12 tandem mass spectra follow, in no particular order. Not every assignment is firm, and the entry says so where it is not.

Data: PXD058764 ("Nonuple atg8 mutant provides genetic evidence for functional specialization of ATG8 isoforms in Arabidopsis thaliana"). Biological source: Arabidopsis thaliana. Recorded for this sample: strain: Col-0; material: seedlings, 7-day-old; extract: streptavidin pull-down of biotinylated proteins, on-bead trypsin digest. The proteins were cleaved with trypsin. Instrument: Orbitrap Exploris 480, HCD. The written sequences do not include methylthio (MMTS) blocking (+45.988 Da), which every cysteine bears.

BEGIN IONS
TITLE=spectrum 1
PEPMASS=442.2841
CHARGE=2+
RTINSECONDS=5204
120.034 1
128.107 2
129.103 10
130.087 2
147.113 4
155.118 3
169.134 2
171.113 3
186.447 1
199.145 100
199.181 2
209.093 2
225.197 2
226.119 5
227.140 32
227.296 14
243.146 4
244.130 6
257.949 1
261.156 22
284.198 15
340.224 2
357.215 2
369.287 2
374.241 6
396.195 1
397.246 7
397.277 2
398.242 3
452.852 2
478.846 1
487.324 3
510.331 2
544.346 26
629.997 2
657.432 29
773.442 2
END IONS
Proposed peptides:
1. [Delta:H(2)C(2)]-SLIGLINK - good
Monoisotopic mass: 882.5539 Da | Mass error: -0.2 ppm | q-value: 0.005 | From protein: Phragmoplastin DRP1C (DRP1C, Q8LF21)
Ion assignments:
m/z 147.11: y1
m/z 261.16: y2
m/z 374.24: y3
m/z 487.32: y4
m/z 544.35: y5
m/z 657.43: y6
m/z 227.14: b2
m/z 340.22: b3
m/z 397.25: b4
m/z 510.33: b5
m/z 129.10: y1-H2O
m/z 130.09: y1-NH3
m/z 243.15: y2-H2O
m/z 244.13: y2-NH3
m/z 357.22: y3-NH3
m/z 199.15: a2
m/z 171.11: int(IG)
m/z 284.20: int(LIG)
m/z 398.24: int(GLIN)

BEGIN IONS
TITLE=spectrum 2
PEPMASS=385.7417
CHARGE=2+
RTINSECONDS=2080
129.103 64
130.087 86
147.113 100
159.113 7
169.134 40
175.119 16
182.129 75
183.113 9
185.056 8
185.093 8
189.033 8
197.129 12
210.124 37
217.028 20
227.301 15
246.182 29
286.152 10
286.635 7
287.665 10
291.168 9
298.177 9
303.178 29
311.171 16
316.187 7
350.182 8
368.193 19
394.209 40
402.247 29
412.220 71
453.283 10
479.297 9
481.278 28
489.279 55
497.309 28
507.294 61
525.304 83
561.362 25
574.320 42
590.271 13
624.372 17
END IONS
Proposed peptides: no reliable match

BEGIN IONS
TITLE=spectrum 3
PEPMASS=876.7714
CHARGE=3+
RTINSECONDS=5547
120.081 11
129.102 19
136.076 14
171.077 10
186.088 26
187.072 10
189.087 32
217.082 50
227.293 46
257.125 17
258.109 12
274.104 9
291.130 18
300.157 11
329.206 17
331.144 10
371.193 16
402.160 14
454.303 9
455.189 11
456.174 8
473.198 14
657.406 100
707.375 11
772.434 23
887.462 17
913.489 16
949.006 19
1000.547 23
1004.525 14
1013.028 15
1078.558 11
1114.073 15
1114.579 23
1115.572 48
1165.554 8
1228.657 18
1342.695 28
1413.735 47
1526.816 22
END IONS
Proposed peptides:
1. SEGQAMQAGELIANLDLDDPSAVRK - firm
Monoisotopic mass: 2627.2861 Da | Mass error: +2.4 ppm | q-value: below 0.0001
Ion assignments:
m/z 657.41: y6
m/z 329.21: y6^2
m/z 772.43: y7
m/z 887.46: y8
m/z 1000.55: y9
m/z 1115.57: y10
m/z 1228.66: y11
m/z 1342.70: y12
m/z 1413.74: y13
m/z 707.38: y13^2
m/z 1526.82: y14
m/z 913.49: y17^2
m/z 949.01: y18^2
m/z 1013.03: y19^2
m/z 1078.56: y20^2
m/z 1114.07: y21^2
m/z 217.08: b2
m/z 274.10: b3
m/z 402.16: b4
m/z 473.20: b5
m/z 129.10: y1-H2O
m/z 1004.53: y19-NH3^2
m/z 455.19: b5-H2O
m/z 456.17: b5-NH3
m/z 189.09: a2
m/z 186.09: int(GQ)
m/z 187.07: int(EG)
m/z 257.13: int(GQA)
m/z 258.11: int(AGE)
m/z 300.16: int(GEL)
m/z 331.14: int(QAM)
m/z 371.19: int(AGEL)
m/z 1114.58: y21^2 M+1

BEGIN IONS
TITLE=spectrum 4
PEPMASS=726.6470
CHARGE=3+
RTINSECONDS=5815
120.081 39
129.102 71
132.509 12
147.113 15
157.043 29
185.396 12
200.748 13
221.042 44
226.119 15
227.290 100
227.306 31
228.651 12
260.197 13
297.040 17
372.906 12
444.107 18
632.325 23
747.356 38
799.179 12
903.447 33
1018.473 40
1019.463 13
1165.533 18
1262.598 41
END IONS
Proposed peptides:
1. M[Oxidation]CFDIKDPFDGVDEENLK at M+1 - firm
Monoisotopic mass: 2175.9163 Da | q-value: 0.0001
Ion assignments:
m/z 147.11: y1
m/z 260.20: y2
m/z 632.33: y5
m/z 747.36: y6
m/z 903.45: y8
m/z 1018.47: y9
m/z 1165.53: y10
m/z 1262.60: y11
m/z 297.04: b2
m/z 444.11: b3
m/z 129.10: y1-H2O
m/z 120.08: imm F

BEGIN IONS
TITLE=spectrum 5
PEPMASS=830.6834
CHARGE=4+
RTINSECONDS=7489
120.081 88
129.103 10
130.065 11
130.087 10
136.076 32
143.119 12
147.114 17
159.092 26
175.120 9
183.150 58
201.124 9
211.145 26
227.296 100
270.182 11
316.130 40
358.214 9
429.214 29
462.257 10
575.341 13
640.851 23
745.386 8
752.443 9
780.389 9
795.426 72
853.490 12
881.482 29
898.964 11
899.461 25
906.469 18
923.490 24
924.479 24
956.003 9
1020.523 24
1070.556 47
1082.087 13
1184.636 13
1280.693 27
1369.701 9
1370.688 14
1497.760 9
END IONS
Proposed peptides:
1. WELLQQM[Oxidation]N[Deamidated]VGTRPINLEPIFQGYIDSLK - speculative
2. WELLQQM[Oxidation]NVGTRPIN[Deamidated]LEPIFQGYIDSLK - speculative
3. WELLQQ[Deamidated]M[Oxidation]NVGTRPINLEPIFQGYIDSLK - speculative
4. WELLQ[Deamidated]QM[Oxidation]NVGTRPINLEPIFQGYIDSLK - speculative
Ion assignments (best match):
m/z 147.11: y1
m/z 462.26: y4
m/z 575.34: y5
m/z 795.43: y7
m/z 923.49: y8
m/z 1070.56: y9
m/z 1280.69: y11
m/z 640.85: y11^2
m/z 316.13: b2
m/z 429.21: b3
m/z 899.46: b15^2
m/z 956.00: b16^2
m/z 1020.52: b17^2
m/z 129.10: y1-H2O
m/z 130.09: y1-NH3
m/z 906.47: y8-NH3
m/z 183.15: int(PI-CO)
m/z 201.12: int(SL)
m/z 211.15: int(PI)
m/z 358.21: int(PIF)
m/z 120.08: imm F
m/z 136.08: imm Y
m/z 159.09: imm W

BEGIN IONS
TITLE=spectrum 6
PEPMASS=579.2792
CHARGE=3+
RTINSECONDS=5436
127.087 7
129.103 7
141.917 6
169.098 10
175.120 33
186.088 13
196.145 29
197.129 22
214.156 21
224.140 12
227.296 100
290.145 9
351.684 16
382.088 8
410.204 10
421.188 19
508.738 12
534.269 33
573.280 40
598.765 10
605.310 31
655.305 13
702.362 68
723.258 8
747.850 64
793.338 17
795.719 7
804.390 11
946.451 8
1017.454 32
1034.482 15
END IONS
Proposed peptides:
1. QLGQLLDEDPALMDR + a sodium ion in place of a proton (+21.982 Da) (site open) - good
Ion assignments:
m/z 175.12: y1
m/z 290.15: y2
m/z 421.19: y3
m/z 534.27: y4
m/z 605.31: y5
m/z 702.36: y6
m/z 351.68: y6^2
m/z 598.77: y10^2
m/z 655.31: y11^2
m/z 747.85: y13^2
m/z 804.39: y14^2
m/z 1034.48: b9
m/z 224.14: b2-H2O
m/z 410.20: b4-NH3
m/z 1017.45: b9-NH3
m/z 214.16: a2
m/z 573.28: parent-H2O^3
m/z 169.10: int(PA)
m/z 186.09: int(GQ)
m/z 382.09: int(D[Cation:Na]ED)

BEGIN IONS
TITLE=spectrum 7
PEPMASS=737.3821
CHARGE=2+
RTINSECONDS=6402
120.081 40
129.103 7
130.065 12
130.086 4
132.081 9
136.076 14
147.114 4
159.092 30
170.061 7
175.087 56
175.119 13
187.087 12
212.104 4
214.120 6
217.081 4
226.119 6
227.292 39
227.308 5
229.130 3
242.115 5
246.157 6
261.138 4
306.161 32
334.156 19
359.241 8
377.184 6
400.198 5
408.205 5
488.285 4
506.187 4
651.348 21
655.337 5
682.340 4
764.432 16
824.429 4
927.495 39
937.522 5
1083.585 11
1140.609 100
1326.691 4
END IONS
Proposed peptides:
1. FWGK[Formyl]YLYEIAR - good
Monoisotopic mass: 1472.7452 Da | Mass error: +3.0 ppm | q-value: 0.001 | From protein: Albumin (ALB, P02769)
Ion assignments:
m/z 175.12: y1
m/z 246.16: y2
m/z 359.24: y3
m/z 488.29: y4
m/z 651.35: y5
m/z 764.43: y6
m/z 927.50: y7
m/z 1083.59: y8
m/z 1140.61: y9
m/z 1326.69: y10
m/z 334.16: b2
m/z 229.13: y2-NH3
m/z 655.34: y10-NH3^2
m/z 306.16: a2
m/z 214.12: int(GK[Formyl])
m/z 377.18: int(GK[Formyl]Y)
m/z 400.20: int(WGK[Formyl])
m/z 120.08: imm F
m/z 136.08: imm Y
m/z 159.09: imm W

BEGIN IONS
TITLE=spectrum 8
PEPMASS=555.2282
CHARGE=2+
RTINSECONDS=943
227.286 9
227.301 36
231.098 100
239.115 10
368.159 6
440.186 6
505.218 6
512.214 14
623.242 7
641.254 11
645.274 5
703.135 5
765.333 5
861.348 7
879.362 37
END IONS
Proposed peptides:
1. THEHGTTDPD - fair
Ion assignments:
m/z 231.10: y2
m/z 239.12: b2
m/z 368.16: b3
m/z 505.22: b4
m/z 879.36: b8
m/z 440.19: b8^2
m/z 645.27: b6-H2O
m/z 861.35: b8-H2O

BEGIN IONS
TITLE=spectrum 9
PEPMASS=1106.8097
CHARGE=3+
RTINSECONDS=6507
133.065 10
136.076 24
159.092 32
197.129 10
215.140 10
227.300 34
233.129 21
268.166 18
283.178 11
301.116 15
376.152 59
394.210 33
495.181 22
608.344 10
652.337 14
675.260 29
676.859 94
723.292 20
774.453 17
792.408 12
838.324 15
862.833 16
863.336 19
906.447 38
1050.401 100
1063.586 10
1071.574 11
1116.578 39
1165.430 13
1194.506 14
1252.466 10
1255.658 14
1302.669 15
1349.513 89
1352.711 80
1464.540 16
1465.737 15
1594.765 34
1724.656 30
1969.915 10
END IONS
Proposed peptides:
1. N[Deamidated]GQIGIAHNPLWYEPYDPSDPDDVEGCNR - good
2. NGQ[Deamidated]IGIAHNPLWYEPYDPSDPDDVEGCNR - speculative
Monoisotopic mass: 3317.4030 Da | Mass error: +1.3 ppm | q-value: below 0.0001
Ion assignments (best match):
m/z 495.18: y4
m/z 723.29: y6
m/z 838.32: y7
m/z 1050.40: y9
m/z 1165.43: y10
m/z 1252.47: y11
m/z 1349.51: y12
m/z 675.26: y12^2
m/z 1464.54: y13
m/z 1724.66: y15
m/z 862.83: y15^2
m/z 301.12: b3
m/z 792.41: b8
m/z 906.45: b9
m/z 1116.58: b11
m/z 1302.67: b12
m/z 1465.74: b13
m/z 1594.77: b14
m/z 1969.92: b17
m/z 376.15: int(PYD)
m/z 136.08: imm Y
m/z 159.09: imm W
m/z 863.34: y15^2 M+1

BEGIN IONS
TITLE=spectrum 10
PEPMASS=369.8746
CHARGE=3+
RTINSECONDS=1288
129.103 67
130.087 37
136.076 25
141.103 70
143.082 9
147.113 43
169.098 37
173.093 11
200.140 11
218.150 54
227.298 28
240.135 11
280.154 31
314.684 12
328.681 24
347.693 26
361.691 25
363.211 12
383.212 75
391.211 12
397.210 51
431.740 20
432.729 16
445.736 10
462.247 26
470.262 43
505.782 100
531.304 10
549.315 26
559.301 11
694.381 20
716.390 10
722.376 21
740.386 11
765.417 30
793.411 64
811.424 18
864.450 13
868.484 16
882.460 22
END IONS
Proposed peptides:
1. PAAYRPPHAK - firm
Monoisotopic mass: 1106.5985 Da | Mass error: +3.1 ppm | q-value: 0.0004
Ion assignments:
m/z 147.11: y1
m/z 218.15: y2
m/z 549.32: y5
m/z 868.48: y7
m/z 470.26: y8^2
m/z 505.78: y9^2
m/z 169.10: b2
m/z 240.14: b3
m/z 559.30: b5
m/z 280.15: b5^2
m/z 328.68: b6^2
m/z 445.74: b8^2
m/z 129.10: y1-H2O
m/z 130.09: y1-NH3
m/z 200.14: y2-H2O
m/z 141.10: a2
m/z 531.30: a5
m/z 143.08: int(AA)
m/z 391.21: int(AYR)
m/z 462.25: int(AAYR)
m/z 136.08: imm Y

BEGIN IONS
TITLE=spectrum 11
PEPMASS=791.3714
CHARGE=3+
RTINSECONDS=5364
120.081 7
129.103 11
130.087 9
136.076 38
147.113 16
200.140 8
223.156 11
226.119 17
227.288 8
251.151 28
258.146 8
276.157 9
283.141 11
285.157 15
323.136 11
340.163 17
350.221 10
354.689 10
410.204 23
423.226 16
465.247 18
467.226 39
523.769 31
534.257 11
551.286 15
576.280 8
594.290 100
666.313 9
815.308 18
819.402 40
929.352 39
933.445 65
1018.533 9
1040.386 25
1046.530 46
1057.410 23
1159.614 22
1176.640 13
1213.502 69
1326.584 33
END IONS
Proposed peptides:
1. HLVDEPQNLIK[Formyl]QNCDQFEK - good
Monoisotopic mass: 2371.0937 Da | Mass error: -0.5 ppm | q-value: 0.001 | From protein: Albumin (ALB, P02769)
Ion assignments:
m/z 147.11: y1
m/z 276.16: y2
m/z 423.23: y3
m/z 551.29: y4
m/z 666.31: y5
m/z 815.31: y6
m/z 929.35: y7
m/z 1057.41: y8
m/z 1213.50: y9
m/z 1326.58: y10
m/z 251.15: b2
m/z 350.22: b3
m/z 465.25: b4
m/z 594.29: b5
m/z 819.40: b7
m/z 410.20: b7^2
m/z 933.45: b8
m/z 467.23: b8^2
m/z 1046.53: b9
m/z 523.77: b9^2
m/z 1159.61: b10
m/z 129.10: y1-H2O
m/z 130.09: y1-NH3
m/z 258.15: y2-H2O
m/z 534.26: y4-NH3
m/z 1040.39: y8-NH3
m/z 576.28: b5-H2O
m/z 223.16: a2
m/z 1018.53: a9
m/z 226.12: int(PQ)
m/z 285.16: int(K[Formyl]Q)
m/z 340.16: int(PQN)
m/z 120.08: imm F

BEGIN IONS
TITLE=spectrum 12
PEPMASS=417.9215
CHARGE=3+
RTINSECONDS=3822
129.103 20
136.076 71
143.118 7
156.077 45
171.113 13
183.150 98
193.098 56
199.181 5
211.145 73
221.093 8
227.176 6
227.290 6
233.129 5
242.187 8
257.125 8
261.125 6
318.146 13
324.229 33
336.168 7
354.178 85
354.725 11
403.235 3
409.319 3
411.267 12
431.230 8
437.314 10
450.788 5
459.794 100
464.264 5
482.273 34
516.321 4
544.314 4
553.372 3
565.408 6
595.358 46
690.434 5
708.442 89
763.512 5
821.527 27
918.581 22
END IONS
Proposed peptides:
1. IGYPIIIKPTH - firm
Monoisotopic mass: 1250.7387 Da | Mass error: +3.2 ppm | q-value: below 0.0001
Ion assignments:
m/z 156.08: y1
m/z 257.13: y2
m/z 354.18: y3
m/z 482.27: y4
m/z 595.36: y5
m/z 708.44: y6
m/z 354.73: y6^2
m/z 821.53: y7
m/z 411.27: y7^2
m/z 918.58: y8
m/z 459.79: y8^2
m/z 171.11: b2
m/z 431.23: b4
m/z 544.31: b5
m/z 336.17: y3-H2O
m/z 464.26: y4-H2O
m/z 233.13: y4-NH3^2
m/z 690.43: y6-H2O
m/z 450.79: y8-H2O^2
m/z 143.12: a2
m/z 403.24: a4
m/z 516.32: a5
m/z 183.15: int(PI-CO)
m/z 193.10: int(GY-CO)
m/z 199.18: int(II-CO)
m/z 211.15: int(PI)
m/z 221.09: int(GY)
m/z 227.18: int(II)
m/z 242.19: int(IK)
m/z 261.13: int(YP)
m/z 318.15: int(GYP)
m/z 324.23: int(PII)
m/z 437.31: int(PIII)
m/z 565.41: int(PIIIK)
m/z 136.08: imm Y